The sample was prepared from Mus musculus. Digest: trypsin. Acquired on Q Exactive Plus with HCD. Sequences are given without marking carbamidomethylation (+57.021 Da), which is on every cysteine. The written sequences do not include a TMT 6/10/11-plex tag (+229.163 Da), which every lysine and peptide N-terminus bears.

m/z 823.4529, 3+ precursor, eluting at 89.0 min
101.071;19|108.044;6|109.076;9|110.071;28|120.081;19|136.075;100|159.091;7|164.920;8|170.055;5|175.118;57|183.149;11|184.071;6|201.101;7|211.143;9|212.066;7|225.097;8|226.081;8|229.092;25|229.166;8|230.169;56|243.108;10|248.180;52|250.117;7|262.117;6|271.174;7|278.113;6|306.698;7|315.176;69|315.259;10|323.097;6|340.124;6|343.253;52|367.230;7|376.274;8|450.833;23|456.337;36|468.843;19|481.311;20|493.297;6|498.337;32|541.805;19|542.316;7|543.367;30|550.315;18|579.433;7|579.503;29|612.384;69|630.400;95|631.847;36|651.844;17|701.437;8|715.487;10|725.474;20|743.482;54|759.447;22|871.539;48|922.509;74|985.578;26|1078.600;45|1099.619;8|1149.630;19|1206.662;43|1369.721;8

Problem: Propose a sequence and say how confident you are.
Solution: IISSIQNNYGAGVYFNPLIR
How sure: 0.99

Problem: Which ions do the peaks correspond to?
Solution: 175.118 y1 | 498.337 y4 | 612.384 y5 | 759.447 y6 | 922.509 y7 | 1078.600 y9 | 1149.630 y10 | 1206.662 y11 | 1369.721 y12 | 343.253 b1 | 456.337 b2 | 543.367 b3 | 630.400 b4 | 743.482 b5 | 871.539 b6 | 985.578 b7 | 1099.619 b8 | 271.174 y2-NH3 | 481.311 y4-NH3 | 725.474 b5-H2O | 315.259 a1 | 715.487 a5 | 183.149 internal PL-CO | 211.143 internal PL | 229.092 internal NN | 243.108 internal QN | 250.117 internal NY-CO | 262.117 internal FN | 278.113 internal NY | 101.071 immonium Q | 120.081 immonium F | 136.075 immonium Y | 230.169 whole tag

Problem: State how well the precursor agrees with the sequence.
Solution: Calculated m/z 823.4548 implies an error of -2.3 ppm.

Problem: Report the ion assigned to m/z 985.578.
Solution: The signal at m/z 985.578 corresponds to b7, namely the first 7 residues (IISSIQN), charge 1+.

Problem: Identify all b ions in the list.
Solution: b1, b2, b3, b4, b5, b6, b7 and b8.

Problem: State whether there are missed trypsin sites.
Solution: Zero.